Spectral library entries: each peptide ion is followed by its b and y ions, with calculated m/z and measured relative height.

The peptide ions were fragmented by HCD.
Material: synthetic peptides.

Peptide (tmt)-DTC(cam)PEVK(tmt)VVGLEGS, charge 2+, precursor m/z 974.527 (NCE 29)
292.11:2 "y3"
345.20:31 "b1"
446.24:14 "b2"
462.22:2 "y5"
561.29:2 "y6"
606.28:28 "b3"
644.85:52 "b7^2"
660.36:1 "y7"
694.39:69 "b8^2"
743.92:100 "b9^2"
772.43:58 "b10^2"
828.97:57 "b11^2"
832.37:17 "b5"
893.49:76 "b12^2"
922.01:29 "b13^2"
931.44:12 "b6"
1017.61:12 "y8"
1116.68:6 "y9"
1288.70:4 "b7"
1342.78:17 "y11"
1387.77:3 "b8"
1502.81:4 "y12"
1603.86:5 "y13"

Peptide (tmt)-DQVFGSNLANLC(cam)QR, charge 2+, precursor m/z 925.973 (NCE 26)
175.12:39 "y1"
303.18:10 "y2"
345.20:96 "b1"
463.21:18 "y3"
473.26:76 "b2"
572.32:100 "b3"
576.29:17 "y4"
690.34:20 "y5"
761.37:20 "y6"
776.41:20 "b5"
863.45:20 "b6"
988.50:29 "y8"
1075.53:19 "y9"
1090.57:27 "b8"
1132.55:68 "y10"
1161.61:32 "b9"
1275.65:23 "b10"
1279.62:83 "y11"
1378.69:30 "y12"
1388.74:22 "b11"
1506.75:46 "y13"
1548.77:6 "b12"
1676.83:15 "b13"

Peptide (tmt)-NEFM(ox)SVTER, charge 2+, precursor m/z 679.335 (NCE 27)
175.12:100 "y1"
304.16:5 "y2"
344.21:21 "b1"
405.21:6 "y3"
473.26:40 "b2"
504.28:6 "y4"
591.31:7 "y5"
620.32:13 "b3"
738.35:3 "y6"
767.36:8 "b4"
854.39:7 "b5"
885.41:12 "y7"
953.46:11 "b6"
1014.46:7 "y8"
1054.51:3 "b7"
1183.55:15 "b8"

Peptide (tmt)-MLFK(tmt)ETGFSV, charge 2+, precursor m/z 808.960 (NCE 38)
118.09:4 "y1"
205.12:17 "y2"
352.19:2 "y3"
361.21:100 "b1"
474.29:69 "b2"
554.34:80 "b5^2"
604.86:62 "b6^2"
621.36:38 "b3"
633.37:92 "b7^2"
706.90:71 "b8^2"
750.42:50 "b9^2"
978.62:4 "b4"
996.56:20 "y7"
1143.62:23 "y8"
1256.71:32 "y9"
1265.73:4 "b7"
1412.80:2 "b8"

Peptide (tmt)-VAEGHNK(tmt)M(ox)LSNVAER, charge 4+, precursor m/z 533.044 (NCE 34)
175.12:44 "y1"
362.20:67 "b5^2"
375.20:33 "y3"
398.90:100 "b7^3"
419.22:56 "b6^2"
447.92:89 "b8^3"
474.27:22 "y4"
485.61:44 "b9^3"
514.62:22 "b10^3"
515.28:22 "y11^3"
534.29:56 "y12^3"
552.64:33 "b11^3"
585.66:22 "b12^3"
586.34:67 "b4"
588.31:44 "y5"
646.86:22 "y9^2"
652.35:11 "b14^3"
675.34:67 "y6"
703.88:44 "y10^2"
788.43:22 "y7"